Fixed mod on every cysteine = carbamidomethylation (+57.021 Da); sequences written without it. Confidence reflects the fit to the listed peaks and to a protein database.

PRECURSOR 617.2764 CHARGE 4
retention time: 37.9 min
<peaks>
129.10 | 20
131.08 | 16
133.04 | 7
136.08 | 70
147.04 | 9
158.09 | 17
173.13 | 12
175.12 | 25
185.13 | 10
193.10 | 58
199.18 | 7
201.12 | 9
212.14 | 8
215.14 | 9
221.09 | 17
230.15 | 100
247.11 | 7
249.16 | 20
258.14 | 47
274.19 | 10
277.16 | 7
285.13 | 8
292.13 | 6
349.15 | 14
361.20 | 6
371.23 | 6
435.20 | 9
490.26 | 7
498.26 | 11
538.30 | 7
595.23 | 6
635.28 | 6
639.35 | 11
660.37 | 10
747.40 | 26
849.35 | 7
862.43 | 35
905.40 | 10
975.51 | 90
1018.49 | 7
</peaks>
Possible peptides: no peptide assigned

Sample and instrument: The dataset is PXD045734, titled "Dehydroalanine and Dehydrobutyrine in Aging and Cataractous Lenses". Material from Homo sapiens was analysed. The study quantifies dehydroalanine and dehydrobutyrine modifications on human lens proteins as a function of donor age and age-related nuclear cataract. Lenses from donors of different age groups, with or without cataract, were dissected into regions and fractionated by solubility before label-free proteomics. Sample conditions: material: lens fiber cells; extract: urea-insoluble fraction; lens region: outer nucleus. The digest was prepared with trypsin. Fragment spectra were generated by HCD and measured on Q Exactive.